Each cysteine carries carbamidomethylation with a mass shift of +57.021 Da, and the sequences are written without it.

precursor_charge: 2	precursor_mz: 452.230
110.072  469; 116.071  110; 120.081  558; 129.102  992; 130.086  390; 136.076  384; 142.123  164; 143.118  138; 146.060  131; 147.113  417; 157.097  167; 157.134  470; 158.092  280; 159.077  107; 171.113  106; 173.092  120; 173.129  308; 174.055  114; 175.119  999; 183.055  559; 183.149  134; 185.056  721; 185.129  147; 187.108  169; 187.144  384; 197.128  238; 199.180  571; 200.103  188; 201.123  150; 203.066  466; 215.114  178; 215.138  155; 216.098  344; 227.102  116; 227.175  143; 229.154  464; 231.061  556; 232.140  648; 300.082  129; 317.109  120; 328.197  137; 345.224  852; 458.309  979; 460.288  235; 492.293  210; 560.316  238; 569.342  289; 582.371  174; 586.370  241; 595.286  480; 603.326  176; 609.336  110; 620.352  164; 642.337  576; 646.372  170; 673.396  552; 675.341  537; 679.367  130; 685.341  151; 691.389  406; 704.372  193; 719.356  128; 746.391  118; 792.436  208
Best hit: DDSQLLGR
How sure: very high, 99%
Competing matches: none found
Calculated monoisotopic mass: 902.4458 Da; Bonds covered: 6 of 7
Ion assignments: y1-NH3 (158.092), y1 (175.119), a2 (203.066), y2-NH3 (215.114), b2 (231.061), y2 (232.140), b3-H2O (300.082), y3-NH3 (328.197), y3 (345.224), y4 (458.309), y5-NH3 (569.342), y5 (586.370), y6 (673.396)

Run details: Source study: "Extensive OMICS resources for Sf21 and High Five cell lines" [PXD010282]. Species listed for the study: Spodoptera frugiperda and Trichoplusia ni. Conditions of this sample: strain: Sf21; material: cells; extract: tryptic peptides, high pH reversed-phase prefractionated; method: MaxQuant Andromeda peak list, HCD FTMS. Enzyme: trypsin. The peak lists were processed by MaxQuant, which moves fragments of known charge to their 1+ m/z.